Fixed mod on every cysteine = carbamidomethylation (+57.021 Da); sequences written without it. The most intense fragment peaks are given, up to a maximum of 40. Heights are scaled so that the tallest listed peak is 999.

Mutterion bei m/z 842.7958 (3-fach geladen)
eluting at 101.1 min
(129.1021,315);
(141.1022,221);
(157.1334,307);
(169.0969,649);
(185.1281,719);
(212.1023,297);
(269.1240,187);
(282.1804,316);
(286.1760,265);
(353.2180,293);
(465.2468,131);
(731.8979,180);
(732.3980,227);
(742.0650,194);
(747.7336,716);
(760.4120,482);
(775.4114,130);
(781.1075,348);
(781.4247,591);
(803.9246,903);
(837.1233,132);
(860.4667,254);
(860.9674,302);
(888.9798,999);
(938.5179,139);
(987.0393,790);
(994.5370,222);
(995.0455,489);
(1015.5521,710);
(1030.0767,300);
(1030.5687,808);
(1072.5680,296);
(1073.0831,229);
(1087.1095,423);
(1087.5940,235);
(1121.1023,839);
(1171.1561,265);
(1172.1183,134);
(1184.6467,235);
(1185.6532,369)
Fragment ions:
ion	m/z
internal-PA-CO	141.1022
a2	157.1334
internal-PA	169.0969
b2	185.1281
internal-PN	212.1023
internal-PNG	269.1240
b3	286.1760
internal-PNGPV	465.2468
y14^2	731.8979
b8-H2O	732.3980
y23^3	747.7336
y15^2	760.4120
y16^2	803.9246
parent-NH3^3	837.1233
y17^2	860.4667
y17^2+i	860.9674
y18^2	888.9798
y19^2	938.5179
y20^2	987.0393
y21^2	1015.5521
y22^2	1072.5680
y23^2	1121.1023
Best candidate: LATPNGPVGLSGPAPEAAAGLAWRPR
P(correct): 0.90
PTMs: none
Chemical formula: C113H180N34O32
Share of listed intensity explained: 62%
Cleavages seen: 11 of 25
Likely also present: LAPAIAGGNTVVFKPSEQTPLTALK, charge 3, m/z 841.81; its peaks: b3 282.1804, b4 353.2180, y10 1087.5940, y11 1184.6467

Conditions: Proteolytic enzyme: trypsin. For these measurements the instrument was Orbitrap Exploris 480 and fragmentation was done by HCD.